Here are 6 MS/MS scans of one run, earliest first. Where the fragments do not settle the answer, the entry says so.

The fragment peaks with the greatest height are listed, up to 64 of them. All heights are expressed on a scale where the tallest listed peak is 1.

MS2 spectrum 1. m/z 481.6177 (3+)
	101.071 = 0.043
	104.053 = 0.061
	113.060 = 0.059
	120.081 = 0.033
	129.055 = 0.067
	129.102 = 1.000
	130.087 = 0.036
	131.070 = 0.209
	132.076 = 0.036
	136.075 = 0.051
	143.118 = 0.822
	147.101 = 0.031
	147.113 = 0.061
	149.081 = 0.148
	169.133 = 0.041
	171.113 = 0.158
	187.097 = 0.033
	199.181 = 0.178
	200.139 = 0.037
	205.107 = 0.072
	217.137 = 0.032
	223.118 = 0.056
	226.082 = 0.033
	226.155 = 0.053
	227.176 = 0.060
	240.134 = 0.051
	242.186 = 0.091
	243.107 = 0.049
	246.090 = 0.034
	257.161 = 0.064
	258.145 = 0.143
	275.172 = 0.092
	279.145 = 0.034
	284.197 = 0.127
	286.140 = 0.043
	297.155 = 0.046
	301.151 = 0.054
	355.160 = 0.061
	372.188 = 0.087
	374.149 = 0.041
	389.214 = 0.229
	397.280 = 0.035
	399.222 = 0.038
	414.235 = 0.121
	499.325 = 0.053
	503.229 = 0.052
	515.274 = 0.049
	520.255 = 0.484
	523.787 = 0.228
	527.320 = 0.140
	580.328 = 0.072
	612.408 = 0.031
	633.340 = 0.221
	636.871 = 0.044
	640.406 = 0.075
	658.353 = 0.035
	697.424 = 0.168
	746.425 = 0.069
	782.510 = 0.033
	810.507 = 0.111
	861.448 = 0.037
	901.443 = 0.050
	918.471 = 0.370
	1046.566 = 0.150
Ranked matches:
* GLILKGDILMNQK, 99%
Chemical formula: C64H115N17O18S; Monoisotopic mass: 1441.8327 Da; Mass error: -1.0 ppm; Intensity explained: 79%; Protein: Protein O-mannosyl-transferase TMTC3 (TMTC3, Q6ZXV5); Measured neutral mass: 1441.831 Da
Peak identities:
	101.071 = 0.043 <Q immonium>
	104.053 = 0.061 <M immonium>
	113.060 = 0.059 <unassigned>
	120.081 = 0.033 <unassigned>
	129.055 = 0.067 <unassigned>
	129.102 = 1.000 <y1-H2O+>
	130.087 = 0.036 <y1-NH3+>
	131.070 = 0.209 <unassigned>
	132.076 = 0.036 <unassigned>
	136.075 = 0.051 <unassigned>
	143.118 = 0.822 <a2+>
	147.101 = 0.031 <unassigned>
	147.113 = 0.061 <y1+>
	149.081 = 0.148 <unassigned>
	169.133 = 0.041 <unassigned>
	171.113 = 0.158 <b2+>
	187.097 = 0.033 <unassigned>
	199.181 = 0.178 <internal LI-CO>
	200.139 = 0.037 <unassigned>
	205.107 = 0.072 <unassigned>
	217.137 = 0.032 <unassigned>
	223.118 = 0.056 <unassigned>
	226.082 = 0.033 <unassigned>
	226.155 = 0.053 <unassigned>
	227.176 = 0.060 <internal LI>
	240.134 = 0.051 <unassigned>
	242.186 = 0.091 <internal LK>
	243.107 = 0.049 <internal NQ>
	246.090 = 0.034 <internal MN>
	257.161 = 0.064 <y2-H2O+>
	258.145 = 0.143 <y2-NH3+>
	275.172 = 0.092 <y2+>
	279.145 = 0.034 <unassigned>
	284.197 = 0.127 <b3+>
	286.140 = 0.043 <internal GDI>
	297.155 = 0.046 <unassigned>
	301.151 = 0.054 <internal KGD>
	355.160 = 0.061 <unassigned>
	372.188 = 0.087 <y3-NH3+>
	374.149 = 0.041 <internal MNQ>
	389.214 = 0.229 <y3+>
	397.280 = 0.035 <b4+>
	399.222 = 0.038 <internal GDIL>
	414.235 = 0.121 <internal LKGD>
	499.325 = 0.053 <unassigned>
	503.229 = 0.052 <y4-NH3+>
	515.274 = 0.049 <y9-NH3++>
	520.255 = 0.484 <y4+>
	523.787 = 0.228 <y9++>
	527.320 = 0.140 <unassigned>
	580.328 = 0.072 <y10++>
	612.408 = 0.031 <unassigned>
	633.340 = 0.221 <y5+>
	636.871 = 0.044 <y11++>
	640.406 = 0.075 <unassigned>
	658.353 = 0.035 <unassigned>
	697.424 = 0.168 <b7+>
	746.425 = 0.069 <y6+>
	782.510 = 0.033 <a8+>
	810.507 = 0.111 <b8+>
	861.448 = 0.037 <y7+>
	901.443 = 0.050 <y8-NH3+>
	918.471 = 0.370 <y8+>
	1046.566 = 0.150 <y9+>

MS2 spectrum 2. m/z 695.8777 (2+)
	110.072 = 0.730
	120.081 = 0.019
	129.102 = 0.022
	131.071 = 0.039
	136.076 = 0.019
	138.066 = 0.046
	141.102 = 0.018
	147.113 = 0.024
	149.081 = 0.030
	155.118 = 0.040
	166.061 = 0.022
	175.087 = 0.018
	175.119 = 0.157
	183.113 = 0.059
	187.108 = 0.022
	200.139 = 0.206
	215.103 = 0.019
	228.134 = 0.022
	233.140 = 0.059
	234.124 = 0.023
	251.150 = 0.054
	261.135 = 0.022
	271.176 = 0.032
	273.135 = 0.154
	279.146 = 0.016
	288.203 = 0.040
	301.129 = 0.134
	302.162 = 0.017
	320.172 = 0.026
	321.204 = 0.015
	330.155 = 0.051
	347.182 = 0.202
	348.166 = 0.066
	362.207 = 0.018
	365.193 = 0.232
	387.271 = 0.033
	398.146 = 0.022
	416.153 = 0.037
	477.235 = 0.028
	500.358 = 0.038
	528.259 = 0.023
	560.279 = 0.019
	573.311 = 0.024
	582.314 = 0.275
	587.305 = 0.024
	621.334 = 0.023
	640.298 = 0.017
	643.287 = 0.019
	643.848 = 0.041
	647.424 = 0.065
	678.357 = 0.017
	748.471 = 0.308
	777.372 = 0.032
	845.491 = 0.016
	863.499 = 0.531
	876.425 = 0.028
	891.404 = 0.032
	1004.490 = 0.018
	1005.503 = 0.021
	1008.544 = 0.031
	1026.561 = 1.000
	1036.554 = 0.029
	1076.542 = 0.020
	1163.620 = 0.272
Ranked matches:
* NLHYDTFLVIR, 99%
Chemical formula: C65H99N17O17; Monoisotopic mass: 1389.7405 Da; Mass error: +0.3 ppm; Intensity explained: 85%; Protein: VIP36-like protein (LMAN2L, Q9H0V9); Measured neutral mass: 1389.741 Da
Peak identities:
	110.072 = 0.730 <H immonium>
	120.081 = 0.019 <F immonium>
	129.102 = 0.022 <unassigned>
	131.071 = 0.039 <unassigned>
	136.076 = 0.019 <Y immonium>
	138.066 = 0.046 <unassigned>
	141.102 = 0.018 <unassigned>
	147.113 = 0.024 <unassigned>
	149.081 = 0.030 <unassigned>
	155.118 = 0.040 <unassigned>
	166.061 = 0.022 <unassigned>
	175.087 = 0.018 <unassigned>
	175.119 = 0.157 <y1+>
	183.113 = 0.059 <unassigned>
	187.108 = 0.022 <unassigned>
	200.139 = 0.206 <a2+>
	215.103 = 0.019 <unassigned>
	228.134 = 0.022 <b2+>
	233.140 = 0.059 <unassigned>
	234.124 = 0.023 <unassigned>
	251.150 = 0.054 <internal LH>
	261.135 = 0.022 <unassigned>
	271.176 = 0.032 <y2-NH3+>
	273.135 = 0.154 <internal HY-CO>
	279.146 = 0.016 <unassigned>
	288.203 = 0.040 <y2+>
	301.129 = 0.134 <internal HY>
	302.162 = 0.017 <unassigned>
	320.172 = 0.026 <unassigned>
	321.204 = 0.015 <unassigned>
	330.155 = 0.051 <unassigned>
	347.182 = 0.202 <b3-H2O+>
	348.166 = 0.066 <b3-NH3+>
	362.207 = 0.018 <internal TFL>
	365.193 = 0.232 <b3+>
	387.271 = 0.033 <y3+>
	398.146 = 0.022 <unassigned>
	416.153 = 0.037 <internal HYD>
	477.235 = 0.028 <internal DTFL>
	500.358 = 0.038 <y4+>
	528.259 = 0.023 <b4+>
	560.279 = 0.019 <unassigned>
	573.311 = 0.024 <y9-H2O++>
	582.314 = 0.275 <y9++>
	587.305 = 0.024 <unassigned>
	621.334 = 0.023 <unassigned>
	640.298 = 0.017 <unassigned>
	643.287 = 0.019 <b5+>
	643.848 = 0.041 <unassigned>
	647.424 = 0.065 <y5+>
	678.357 = 0.017 <unassigned>
	748.471 = 0.308 <y6+>
	777.372 = 0.032 <unassigned>
	845.491 = 0.016 <y7-H2O+>
	863.499 = 0.531 <y7+>
	876.425 = 0.028 <unassigned>
	891.404 = 0.032 <b7+>
	1004.490 = 0.018 <b8+>
	1005.503 = 0.021 <unassigned>
	1008.544 = 0.031 <y8-H2O+>
	1026.561 = 1.000 <y8+>
	1036.554 = 0.029 <unassigned>
	1076.542 = 0.020 <unassigned>
	1163.620 = 0.272 <y9+>

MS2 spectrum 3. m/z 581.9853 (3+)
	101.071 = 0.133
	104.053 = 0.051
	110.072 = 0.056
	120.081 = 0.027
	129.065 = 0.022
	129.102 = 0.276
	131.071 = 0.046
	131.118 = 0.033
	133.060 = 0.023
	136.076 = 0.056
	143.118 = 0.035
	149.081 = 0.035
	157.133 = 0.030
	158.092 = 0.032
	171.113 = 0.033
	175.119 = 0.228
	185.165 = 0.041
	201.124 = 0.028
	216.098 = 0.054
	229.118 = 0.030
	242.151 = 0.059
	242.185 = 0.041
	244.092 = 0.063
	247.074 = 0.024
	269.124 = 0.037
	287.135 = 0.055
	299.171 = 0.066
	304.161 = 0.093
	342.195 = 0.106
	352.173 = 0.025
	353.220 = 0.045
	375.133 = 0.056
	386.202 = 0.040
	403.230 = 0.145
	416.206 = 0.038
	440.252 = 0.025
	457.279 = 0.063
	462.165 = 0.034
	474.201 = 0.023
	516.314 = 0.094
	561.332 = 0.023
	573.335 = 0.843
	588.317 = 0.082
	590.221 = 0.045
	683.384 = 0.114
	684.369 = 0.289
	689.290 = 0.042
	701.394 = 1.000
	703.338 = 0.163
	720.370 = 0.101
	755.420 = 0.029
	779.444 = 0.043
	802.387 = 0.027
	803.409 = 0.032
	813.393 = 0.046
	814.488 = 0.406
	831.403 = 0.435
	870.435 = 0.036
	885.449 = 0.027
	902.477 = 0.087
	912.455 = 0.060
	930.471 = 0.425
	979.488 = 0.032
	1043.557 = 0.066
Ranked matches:
* KLSQMDQVIQGLVER, 99%
Chemical formula: C74H130N22O24S; Monoisotopic mass: 1742.9349 Da; Mass error: -0.5 ppm; Intensity explained: 78%; Protein: GPI ethanolamine phosphate transferase 3, catalytic subunit (PIGO, Q8TEQ8); Measured neutral mass: 1742.934 Da
Peak identities:
	101.071 = 0.133 <Q immonium>
	104.053 = 0.051 <M immonium>
	110.072 = 0.056 <unassigned>
	120.081 = 0.027 <unassigned>
	129.065 = 0.022 <unassigned>
	129.102 = 0.276 <unassigned>
	131.071 = 0.046 <unassigned>
	131.118 = 0.033 <unassigned>
	133.060 = 0.023 <unassigned>
	136.076 = 0.056 <unassigned>
	143.118 = 0.035 <internal GL-CO>
	149.081 = 0.035 <unassigned>
	157.133 = 0.030 <unassigned>
	158.092 = 0.032 <y1-NH3+>
	171.113 = 0.033 <internal GL>
	175.119 = 0.228 <y1+>
	185.165 = 0.041 <unassigned>
	201.124 = 0.028 <internal LS>
	216.098 = 0.054 <internal SQ>
	229.118 = 0.030 <internal VE>
	242.151 = 0.059 <internal IQ>
	242.185 = 0.041 <b2+>
	244.092 = 0.063 <internal DQ>
	247.074 = 0.024 <internal MD>
	269.124 = 0.037 <unassigned>
	287.135 = 0.055 <y2-NH3+>
	299.171 = 0.066 <internal IQG>
	304.161 = 0.093 <y2+>
	342.195 = 0.106 <y6-H2O++>
	352.173 = 0.025 <b6++>
	353.220 = 0.045 <unassigned>
	375.133 = 0.056 <internal QMD>
	386.202 = 0.040 <y3-NH3+>
	403.230 = 0.145 <y3+>
	416.206 = 0.038 <b7++>
	440.252 = 0.025 <b4-NH3+>
	457.279 = 0.063 <b4+>
	462.165 = 0.034 <internal SQMD>
	474.201 = 0.023 <internal MDQV>
	516.314 = 0.094 <y4+>
	561.332 = 0.023 <unassigned>
	573.335 = 0.843 <y5+>
	588.317 = 0.082 <b5+>
	590.221 = 0.045 <unassigned>
	683.384 = 0.114 <y6-H2O+>
	684.369 = 0.289 <y6-NH3+>
	689.290 = 0.042 <unassigned>
	701.394 = 1.000 <y6+>
	703.338 = 0.163 <b6+>
	720.370 = 0.101 <unassigned>
	755.420 = 0.029 <unassigned>
	779.444 = 0.043 <unassigned>
	802.387 = 0.027 <unassigned>
	803.409 = 0.032 <a7+>
	813.393 = 0.046 <b7-H2O+>
	814.488 = 0.406 <unassigned>
	831.403 = 0.435 <b7+>
	870.435 = 0.036 <unassigned>
	885.449 = 0.027 <unassigned>
	902.477 = 0.087 <a8+>
	912.455 = 0.060 <b8-H2O+>
	930.471 = 0.425 <b8+>
	979.488 = 0.032 <unassigned>
	1043.557 = 0.066 <b9+>

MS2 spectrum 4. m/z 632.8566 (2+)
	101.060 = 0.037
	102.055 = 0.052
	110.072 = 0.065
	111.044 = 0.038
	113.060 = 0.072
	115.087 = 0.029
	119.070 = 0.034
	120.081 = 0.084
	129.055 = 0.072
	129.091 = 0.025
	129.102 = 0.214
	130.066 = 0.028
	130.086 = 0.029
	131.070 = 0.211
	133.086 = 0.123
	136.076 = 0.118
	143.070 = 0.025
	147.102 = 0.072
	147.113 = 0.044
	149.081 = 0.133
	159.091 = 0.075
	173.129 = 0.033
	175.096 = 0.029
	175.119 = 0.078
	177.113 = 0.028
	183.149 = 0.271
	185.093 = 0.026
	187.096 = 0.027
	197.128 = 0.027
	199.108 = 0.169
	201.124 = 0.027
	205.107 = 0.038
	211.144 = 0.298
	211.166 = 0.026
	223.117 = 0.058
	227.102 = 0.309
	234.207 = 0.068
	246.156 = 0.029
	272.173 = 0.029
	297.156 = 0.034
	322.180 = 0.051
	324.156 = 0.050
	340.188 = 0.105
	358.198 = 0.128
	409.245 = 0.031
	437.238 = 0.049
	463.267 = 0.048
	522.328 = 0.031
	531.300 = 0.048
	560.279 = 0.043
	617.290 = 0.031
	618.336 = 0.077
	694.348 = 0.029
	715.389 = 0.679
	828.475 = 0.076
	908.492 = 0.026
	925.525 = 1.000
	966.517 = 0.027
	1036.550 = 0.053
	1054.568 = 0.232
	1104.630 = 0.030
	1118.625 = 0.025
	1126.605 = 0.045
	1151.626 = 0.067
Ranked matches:
* LPEPLPSWVAR, 99%
Chemical formula: C60H93N15O15; Monoisotopic mass: 1263.6976 Da; Mass error: +0.9 ppm; Intensity explained: 65%; Protein: Leucine-rich repeats and immunoglobulin-like domains protein 3 (LRIG3, Q6UXM1); Measured neutral mass: 1263.699 Da
Peak identities:
	101.060 = 0.037 <unassigned>
	102.055 = 0.052 <E immonium>
	110.072 = 0.065 <unassigned>
	111.044 = 0.038 <unassigned>
	113.060 = 0.072 <unassigned>
	115.087 = 0.029 <unassigned>
	119.070 = 0.034 <unassigned>
	120.081 = 0.084 <unassigned>
	129.055 = 0.072 <unassigned>
	129.091 = 0.025 <unassigned>
	129.102 = 0.214 <unassigned>
	130.066 = 0.028 <unassigned>
	130.086 = 0.029 <unassigned>
	131.070 = 0.211 <unassigned>
	133.086 = 0.123 <unassigned>
	136.076 = 0.118 <unassigned>
	143.070 = 0.025 <unassigned>
	147.102 = 0.072 <unassigned>
	147.113 = 0.044 <unassigned>
	149.081 = 0.133 <unassigned>
	159.091 = 0.075 <W immonium>
	173.129 = 0.033 <unassigned>
	175.096 = 0.029 <unassigned>
	175.119 = 0.078 <y1+>
	177.113 = 0.028 <unassigned>
	183.149 = 0.271 <a2+>
	185.093 = 0.026 <internal PS>
	187.096 = 0.027 <unassigned>
	197.128 = 0.027 <unassigned>
	199.108 = 0.169 <internal PE-CO>
	201.124 = 0.027 <unassigned>
	205.107 = 0.038 <unassigned>
	211.144 = 0.298 <b2+>
	211.166 = 0.026 <unassigned>
	223.117 = 0.058 <unassigned>
	227.102 = 0.309 <internal PE>
	234.207 = 0.068 <unassigned>
	246.156 = 0.029 <y2+>
	272.173 = 0.029 <unassigned>
	297.156 = 0.034 <unassigned>
	322.180 = 0.051 <b3-H2O+>
	324.156 = 0.050 <internal PEP>
	340.188 = 0.105 <b3+>
	358.198 = 0.128 <y6++>
	409.245 = 0.031 <a4+>
	437.238 = 0.049 <b4+>
	463.267 = 0.048 <y8++>
	522.328 = 0.031 <unassigned>
	531.300 = 0.048 <y4+>
	560.279 = 0.043 <unassigned>
	617.290 = 0.031 <unassigned>
	618.336 = 0.077 <y5+>
	694.348 = 0.029 <unassigned>
	715.389 = 0.679 <y6+>
	828.475 = 0.076 <y7+>
	908.492 = 0.026 <y8-NH3+>
	925.525 = 1.000 <y8+>
	966.517 = 0.027 <unassigned>
	1036.550 = 0.053 <y9-H2O+>
	1054.568 = 0.232 <y9+>
	1104.630 = 0.030 <unassigned>
	1118.625 = 0.025 <unassigned>
	1126.605 = 0.045 <unassigned>
	1151.626 = 0.067 <y10+>

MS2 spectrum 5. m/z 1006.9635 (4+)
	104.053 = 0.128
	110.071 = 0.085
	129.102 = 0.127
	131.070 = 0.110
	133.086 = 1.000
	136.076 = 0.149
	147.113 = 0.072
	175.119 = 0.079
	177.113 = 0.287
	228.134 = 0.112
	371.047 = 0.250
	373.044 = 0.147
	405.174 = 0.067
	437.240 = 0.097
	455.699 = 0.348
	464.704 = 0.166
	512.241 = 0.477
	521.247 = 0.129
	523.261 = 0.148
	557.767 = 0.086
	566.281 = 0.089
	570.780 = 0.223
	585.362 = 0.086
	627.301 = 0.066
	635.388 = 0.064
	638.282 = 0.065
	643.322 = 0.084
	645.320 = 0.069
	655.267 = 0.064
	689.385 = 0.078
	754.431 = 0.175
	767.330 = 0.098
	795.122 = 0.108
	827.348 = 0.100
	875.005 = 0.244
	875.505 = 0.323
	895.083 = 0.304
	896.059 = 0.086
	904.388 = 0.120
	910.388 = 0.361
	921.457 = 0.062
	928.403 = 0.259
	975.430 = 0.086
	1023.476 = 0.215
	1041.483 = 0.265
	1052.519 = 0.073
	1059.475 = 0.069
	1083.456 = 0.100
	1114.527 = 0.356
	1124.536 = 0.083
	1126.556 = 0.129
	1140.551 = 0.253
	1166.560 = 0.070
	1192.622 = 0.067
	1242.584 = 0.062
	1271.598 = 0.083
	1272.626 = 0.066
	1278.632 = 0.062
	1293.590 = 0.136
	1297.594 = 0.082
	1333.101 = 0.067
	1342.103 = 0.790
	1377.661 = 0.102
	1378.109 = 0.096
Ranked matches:
* HSTAEETATLVMAPPLEEGLGGAMEEMQPLHEDNFSR, 90%
Chemical formula: C170H266N46O61S3; Monoisotopic mass: 4023.8289 Da; Mass error: -1.0 ppm; Intensity explained: 57%; Protein: Transport and Golgi organization protein 1 homolog (MIA3, Q5JRA6); Measured neutral mass: 4023.825 Da
Peak identities:
	104.053 = 0.128 <M immonium>
	110.071 = 0.085 <H immonium>
	129.102 = 0.127 <unassigned>
	131.070 = 0.110 <unassigned>
	133.086 = 1.000 <unassigned>
	136.076 = 0.149 <unassigned>
	147.113 = 0.072 <unassigned>
	175.119 = 0.079 <y1+>
	177.113 = 0.287 <unassigned>
	228.134 = 0.112 <internal GLG>
	371.047 = 0.250 <unassigned>
	373.044 = 0.147 <unassigned>
	405.174 = 0.067 <b8-H2O++>
	437.240 = 0.097 <internal PPLE>
	455.699 = 0.348 <b9-H2O++>
	464.704 = 0.166 <b9++>
	512.241 = 0.477 <b10-H2O++>
	521.247 = 0.129 <b10++>
	523.261 = 0.148 <y4+>
	557.767 = 0.086 <y9++>
	566.281 = 0.089 <internal PPLEE>
	570.780 = 0.223 <b11++>
	585.362 = 0.086 <unassigned>
	627.301 = 0.066 <b12-H2O++>
	635.388 = 0.064 <unassigned>
	638.282 = 0.065 <y5+>
	643.322 = 0.084 <unassigned>
	645.320 = 0.069 <unassigned>
	655.267 = 0.064 <b6+>
	689.385 = 0.078 <unassigned>
	754.431 = 0.175 <unassigned>
	767.330 = 0.098 <y6+>
	795.122 = 0.108 <unassigned>
	827.348 = 0.100 <b8+>
	875.005 = 0.244 <unassigned>
	875.505 = 0.323 <unassigned>
	895.083 = 0.304 <y24+++>
	896.059 = 0.086 <unassigned>
	904.388 = 0.120 <y7+>
	910.388 = 0.361 <b9-H2O+>
	921.457 = 0.062 <unassigned>
	928.403 = 0.259 <b9+>
	975.430 = 0.086 <unassigned>
	1023.476 = 0.215 <b10-H2O+>
	1041.483 = 0.265 <b10+>
	1052.519 = 0.073 <unassigned>
	1059.475 = 0.069 <y19++>
	1083.456 = 0.100 <unassigned>
	1114.527 = 0.356 <y9+>
	1124.536 = 0.083 <unassigned>
	1126.556 = 0.129 <unassigned>
	1140.551 = 0.253 <b11+>
	1166.560 = 0.070 <unassigned>
	1192.622 = 0.067 <unassigned>
	1242.584 = 0.062 <y10+>
	1271.598 = 0.083 <b12+>
	1272.626 = 0.066 <unassigned>
	1278.632 = 0.062 <unassigned>
	1293.590 = 0.136 <y23++>
	1297.594 = 0.082 <unassigned>
	1333.101 = 0.067 <y24-H2O++>
	1342.103 = 0.790 <y24++>
	1377.661 = 0.102 <unassigned>
	1378.109 = 0.096 <unassigned>

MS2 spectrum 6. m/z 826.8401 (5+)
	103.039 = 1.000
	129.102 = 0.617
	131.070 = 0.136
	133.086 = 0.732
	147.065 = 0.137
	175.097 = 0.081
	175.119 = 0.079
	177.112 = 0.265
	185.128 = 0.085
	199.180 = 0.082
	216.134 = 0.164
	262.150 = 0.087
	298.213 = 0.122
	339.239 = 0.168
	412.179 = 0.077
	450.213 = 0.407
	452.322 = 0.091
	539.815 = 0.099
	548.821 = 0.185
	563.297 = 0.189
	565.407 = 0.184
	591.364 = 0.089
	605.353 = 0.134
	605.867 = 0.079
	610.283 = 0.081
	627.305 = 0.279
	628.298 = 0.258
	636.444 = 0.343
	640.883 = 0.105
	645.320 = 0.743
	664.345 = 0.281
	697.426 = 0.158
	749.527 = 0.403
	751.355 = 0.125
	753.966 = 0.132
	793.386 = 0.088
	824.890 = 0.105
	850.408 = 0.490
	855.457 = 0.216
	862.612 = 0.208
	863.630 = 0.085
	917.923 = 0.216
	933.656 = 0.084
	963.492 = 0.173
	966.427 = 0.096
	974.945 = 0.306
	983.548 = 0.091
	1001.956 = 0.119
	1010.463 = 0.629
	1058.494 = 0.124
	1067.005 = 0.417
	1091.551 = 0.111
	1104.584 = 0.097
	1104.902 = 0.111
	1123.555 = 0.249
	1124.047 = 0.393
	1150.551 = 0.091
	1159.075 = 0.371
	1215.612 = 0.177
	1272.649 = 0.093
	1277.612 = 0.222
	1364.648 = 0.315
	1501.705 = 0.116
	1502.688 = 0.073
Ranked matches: not identified
Measured neutral mass: 4129.164 Da

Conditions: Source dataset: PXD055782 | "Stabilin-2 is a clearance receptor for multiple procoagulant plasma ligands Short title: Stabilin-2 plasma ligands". Organism of origin: Homo sapiens. The sample: material: cultured cells incubated with human plasma; treatment: human plasma and biotin (TurboID proximity labeling); extract: streptavidin pull-down of biotinylated proteins. Proteins were digested with trypsin. Instrument: Q Exactive, HCD.